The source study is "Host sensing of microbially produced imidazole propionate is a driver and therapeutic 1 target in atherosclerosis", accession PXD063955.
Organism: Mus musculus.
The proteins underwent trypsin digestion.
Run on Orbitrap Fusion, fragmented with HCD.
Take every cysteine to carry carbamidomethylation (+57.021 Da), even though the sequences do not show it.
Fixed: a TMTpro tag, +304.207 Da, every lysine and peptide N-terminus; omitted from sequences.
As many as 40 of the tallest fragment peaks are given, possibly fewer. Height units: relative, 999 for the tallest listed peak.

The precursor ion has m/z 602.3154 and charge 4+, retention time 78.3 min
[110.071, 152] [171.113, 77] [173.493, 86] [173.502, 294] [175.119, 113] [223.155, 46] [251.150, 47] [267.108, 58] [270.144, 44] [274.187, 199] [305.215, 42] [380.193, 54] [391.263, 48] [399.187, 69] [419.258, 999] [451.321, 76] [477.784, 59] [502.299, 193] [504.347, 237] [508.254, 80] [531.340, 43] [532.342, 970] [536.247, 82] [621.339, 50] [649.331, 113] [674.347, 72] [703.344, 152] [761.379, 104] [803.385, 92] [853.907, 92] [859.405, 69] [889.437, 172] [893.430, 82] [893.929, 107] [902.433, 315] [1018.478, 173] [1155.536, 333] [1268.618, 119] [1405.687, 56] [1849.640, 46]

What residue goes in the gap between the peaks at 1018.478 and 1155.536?
Gap 137.058: histidine (H), residue mass 137.059.

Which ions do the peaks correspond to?
175.119 → y1
274.187 → y2
502.299 → y4
674.347 → y6
761.379 → y7
889.437 → y8
1018.478 → y9
1155.536 → y10
1268.618 → y11
1405.687 → y12
703.344 → y12^2+
803.385 → y14^2+
853.907 → y15^2+
902.433 → y16^2+
419.258 → b1
532.342 → b2
893.430 → y16-18^2+
893.929 → y16-17^2+
391.263 → a1
504.347 → a2
223.155 → internal-HL-28
251.150 → internal-HL
267.108 → internal-EH
270.144 → internal-APT
380.193 → internal-EHL
399.187 → internal-PTAE
508.254 → internal-LHEQ
536.247 → internal-PTAEH
649.331 → internal-PTAEHL
110.071 → imm. H
305.215 → cleaved tag

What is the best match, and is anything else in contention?
NIAPTAEHLHEQSGDVEVR
Confidence: 0.99

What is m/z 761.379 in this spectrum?
m/z 761.379, ion y7, the last 7 residues (SGDVEVR), charge 1+.

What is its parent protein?
ATPase family AAA domain-containing protein 2 (Atad2, G3X963), residues 135 to 153.

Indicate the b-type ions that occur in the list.
b1 and b2.